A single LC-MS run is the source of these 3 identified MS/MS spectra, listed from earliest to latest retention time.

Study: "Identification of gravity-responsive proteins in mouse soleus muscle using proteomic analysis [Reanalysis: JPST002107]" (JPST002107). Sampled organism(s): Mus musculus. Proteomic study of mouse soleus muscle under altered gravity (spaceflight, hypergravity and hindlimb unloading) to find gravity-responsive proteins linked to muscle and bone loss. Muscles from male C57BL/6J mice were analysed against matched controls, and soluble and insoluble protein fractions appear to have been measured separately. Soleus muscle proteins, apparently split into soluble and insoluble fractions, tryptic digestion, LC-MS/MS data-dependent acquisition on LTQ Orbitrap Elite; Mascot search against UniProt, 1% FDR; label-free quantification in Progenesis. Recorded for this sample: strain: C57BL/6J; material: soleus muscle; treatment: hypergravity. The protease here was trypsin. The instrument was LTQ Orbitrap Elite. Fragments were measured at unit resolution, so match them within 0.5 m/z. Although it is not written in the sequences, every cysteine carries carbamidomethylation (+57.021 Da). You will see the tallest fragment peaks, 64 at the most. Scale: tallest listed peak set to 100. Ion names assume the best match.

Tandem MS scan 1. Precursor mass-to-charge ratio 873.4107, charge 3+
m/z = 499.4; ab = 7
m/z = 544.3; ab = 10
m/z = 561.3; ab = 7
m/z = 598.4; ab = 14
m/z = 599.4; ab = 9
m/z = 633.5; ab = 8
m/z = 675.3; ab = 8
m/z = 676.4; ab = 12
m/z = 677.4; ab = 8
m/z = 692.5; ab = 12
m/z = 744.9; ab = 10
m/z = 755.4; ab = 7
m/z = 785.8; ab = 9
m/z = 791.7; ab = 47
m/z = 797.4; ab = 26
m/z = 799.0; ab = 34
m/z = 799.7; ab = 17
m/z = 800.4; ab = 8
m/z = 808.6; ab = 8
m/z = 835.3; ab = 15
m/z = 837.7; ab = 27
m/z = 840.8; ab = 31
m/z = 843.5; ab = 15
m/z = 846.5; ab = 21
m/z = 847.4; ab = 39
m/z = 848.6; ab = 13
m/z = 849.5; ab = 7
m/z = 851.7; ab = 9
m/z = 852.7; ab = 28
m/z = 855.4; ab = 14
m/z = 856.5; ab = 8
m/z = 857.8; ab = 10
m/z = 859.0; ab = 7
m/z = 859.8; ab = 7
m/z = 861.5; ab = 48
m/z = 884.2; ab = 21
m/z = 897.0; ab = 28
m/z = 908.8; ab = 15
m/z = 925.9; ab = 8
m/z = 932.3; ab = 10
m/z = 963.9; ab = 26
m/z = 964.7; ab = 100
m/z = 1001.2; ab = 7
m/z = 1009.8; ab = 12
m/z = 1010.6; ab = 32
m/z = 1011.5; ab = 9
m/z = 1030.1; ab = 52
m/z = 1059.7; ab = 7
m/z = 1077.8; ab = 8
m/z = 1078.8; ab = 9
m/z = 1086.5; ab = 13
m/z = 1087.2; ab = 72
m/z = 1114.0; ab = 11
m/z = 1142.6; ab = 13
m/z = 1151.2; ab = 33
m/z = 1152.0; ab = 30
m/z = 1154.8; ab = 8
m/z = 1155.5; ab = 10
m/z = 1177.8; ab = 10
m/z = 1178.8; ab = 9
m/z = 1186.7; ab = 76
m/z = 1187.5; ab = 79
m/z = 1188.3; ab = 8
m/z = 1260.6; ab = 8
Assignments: y12^2+ at 633.5; y14^2+ at 755.4; y15^2+ at 799.0; y16^2+ at 855.4; y17^2+ at 884.2; y18^2+ at 963.9; y21^2+ at 1151.2; y22^2+ at 1186.7; y22^3+ at 791.7; y23^2+ at 1260.6; y23^3+ at 840.8; b5 at 561.3; b6 at 692.5; b19^2+ at 1059.7; b5-17 at 544.3; b6-17 at 675.3; b7-17 at 835.3
First choice: VFAENMCGLSEDATM[Oxidation]TKESAVIAK
Confidence: confident
Theoretical neutral mass: 2617.2074 Da; Error: +1.1 ppm; Source protein: Myosin-binding protein C, slow-type (Mybpc1, A0A571BEN1); Protein's organism: Mus musculus; Order not fixed by the main ion series: E4-N5, E11-D12, A13-S19, A20-K24

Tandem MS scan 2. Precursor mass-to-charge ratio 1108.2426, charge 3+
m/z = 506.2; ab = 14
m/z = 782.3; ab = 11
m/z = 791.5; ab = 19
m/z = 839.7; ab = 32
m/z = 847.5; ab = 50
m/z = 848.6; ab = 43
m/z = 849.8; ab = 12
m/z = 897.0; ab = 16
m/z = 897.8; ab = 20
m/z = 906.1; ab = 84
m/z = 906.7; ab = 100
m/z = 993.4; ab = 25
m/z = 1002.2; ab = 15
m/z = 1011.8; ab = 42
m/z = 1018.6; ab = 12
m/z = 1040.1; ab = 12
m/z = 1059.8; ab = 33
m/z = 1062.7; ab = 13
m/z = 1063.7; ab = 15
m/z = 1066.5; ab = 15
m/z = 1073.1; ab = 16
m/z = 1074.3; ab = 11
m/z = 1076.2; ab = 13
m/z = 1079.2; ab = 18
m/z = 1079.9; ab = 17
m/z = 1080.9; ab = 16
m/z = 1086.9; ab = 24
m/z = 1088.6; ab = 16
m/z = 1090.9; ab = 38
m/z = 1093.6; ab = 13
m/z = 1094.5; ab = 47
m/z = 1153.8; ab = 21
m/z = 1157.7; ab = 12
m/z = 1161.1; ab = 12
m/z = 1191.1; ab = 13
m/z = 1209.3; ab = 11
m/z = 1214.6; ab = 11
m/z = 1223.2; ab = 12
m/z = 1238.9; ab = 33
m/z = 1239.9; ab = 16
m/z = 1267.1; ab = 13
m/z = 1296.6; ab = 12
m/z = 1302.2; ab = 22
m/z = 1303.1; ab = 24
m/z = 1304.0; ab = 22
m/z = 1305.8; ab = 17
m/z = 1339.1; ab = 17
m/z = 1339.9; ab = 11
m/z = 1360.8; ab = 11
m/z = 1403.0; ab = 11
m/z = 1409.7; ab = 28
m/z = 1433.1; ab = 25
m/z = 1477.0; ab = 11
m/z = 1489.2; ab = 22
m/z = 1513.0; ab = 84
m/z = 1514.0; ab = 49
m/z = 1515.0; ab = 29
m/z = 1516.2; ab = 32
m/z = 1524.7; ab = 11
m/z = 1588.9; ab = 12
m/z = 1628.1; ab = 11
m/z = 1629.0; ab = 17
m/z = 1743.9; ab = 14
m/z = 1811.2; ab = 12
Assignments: y7 at 791.5; y9 at 1018.6; y14 at 1513.0; y15 at 1628.1; y22^2+ at 1238.9; y23^2+ at 1296.6; y25^2+ at 1409.7; y28^3+ at 1062.7; b4 at 506.2; b7 at 847.5; b15 at 1811.2; b15^2+ at 906.1; b22^2+ at 1267.1; b23^2+ at 1302.2; b26^2+ at 1489.2; b27^2+ at 1524.7; b28^2+ at 1588.9; b28^3+ at 1059.8; b14-18^2+ at 839.7; b15-18^2+ at 897.0; b17-18^2+ at 1002.2; y14 isotope at 1514.0
First choice: HRPDLIDYSKLNKDDPIGNINLAMEIAEK
Confidence: fairly confident
Theoretical neutral mass: 3321.7027 Da; Error: +1.0 ppm; Source protein: Alpha-actinin-2 (Actn2, Q9JI91); Protein's organism: Mus musculus; Order not fixed by the main ion series: R2-D4, Y8-D14, P16-I20, N21-L22, M24-I26

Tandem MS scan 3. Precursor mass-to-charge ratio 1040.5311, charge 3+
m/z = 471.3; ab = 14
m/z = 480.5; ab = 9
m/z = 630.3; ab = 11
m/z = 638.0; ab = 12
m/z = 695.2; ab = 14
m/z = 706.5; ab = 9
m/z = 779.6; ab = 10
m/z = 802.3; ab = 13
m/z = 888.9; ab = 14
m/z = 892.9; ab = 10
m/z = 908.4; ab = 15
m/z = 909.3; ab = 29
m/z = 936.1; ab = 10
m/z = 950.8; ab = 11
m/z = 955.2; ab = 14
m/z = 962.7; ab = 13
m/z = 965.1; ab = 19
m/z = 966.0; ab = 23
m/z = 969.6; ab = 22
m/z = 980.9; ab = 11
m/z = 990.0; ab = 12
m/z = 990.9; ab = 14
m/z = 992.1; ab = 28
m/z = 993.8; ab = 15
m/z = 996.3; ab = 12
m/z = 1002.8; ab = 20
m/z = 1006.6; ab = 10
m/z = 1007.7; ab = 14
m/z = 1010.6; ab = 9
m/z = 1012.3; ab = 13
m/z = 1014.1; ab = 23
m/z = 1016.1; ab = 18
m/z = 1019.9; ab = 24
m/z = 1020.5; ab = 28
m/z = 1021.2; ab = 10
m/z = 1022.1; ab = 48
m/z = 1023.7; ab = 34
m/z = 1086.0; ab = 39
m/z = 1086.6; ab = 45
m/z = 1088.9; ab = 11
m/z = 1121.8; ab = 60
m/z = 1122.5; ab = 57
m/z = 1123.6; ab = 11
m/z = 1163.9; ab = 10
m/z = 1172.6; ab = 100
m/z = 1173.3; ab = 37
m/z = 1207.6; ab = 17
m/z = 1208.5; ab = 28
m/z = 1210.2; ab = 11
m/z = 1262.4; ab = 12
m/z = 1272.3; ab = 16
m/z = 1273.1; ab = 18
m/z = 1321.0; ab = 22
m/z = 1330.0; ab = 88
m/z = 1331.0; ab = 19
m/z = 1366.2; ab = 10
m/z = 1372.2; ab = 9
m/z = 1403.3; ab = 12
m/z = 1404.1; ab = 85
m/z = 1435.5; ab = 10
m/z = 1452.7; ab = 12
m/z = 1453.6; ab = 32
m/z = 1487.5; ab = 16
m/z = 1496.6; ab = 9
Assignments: y5 at 630.3; y8^2+ at 480.5; y16^2+ at 909.3; y17^2+ at 966.0; y19^2+ at 1086.0; y20^2+ at 1121.8; y22^2+ at 1207.6; y23^2+ at 1272.3; y24^2+ at 1330.0; y25^2+ at 1403.3; y25^3+ at 936.1; y26^2+ at 1452.7; b6 at 706.5; b27^2+ at 1487.5; b19-18^2+ at 1007.7; y21^2+ or b11-18 at 1172.6
First choice: SQVM[Oxidation]DEATALQLQEGLTSIEEVTKNLQK
Confidence: confident
Theoretical neutral mass: 3118.5704 Da; Error: +0.4 ppm; Source protein: Plectin (Plec, Q9QXS1); Protein's organism: Mus musculus; Order not fixed by the main ion series: S1-Q2, A7-T8, L10-Q11, Q13-E20, E21-T23, K24-Q27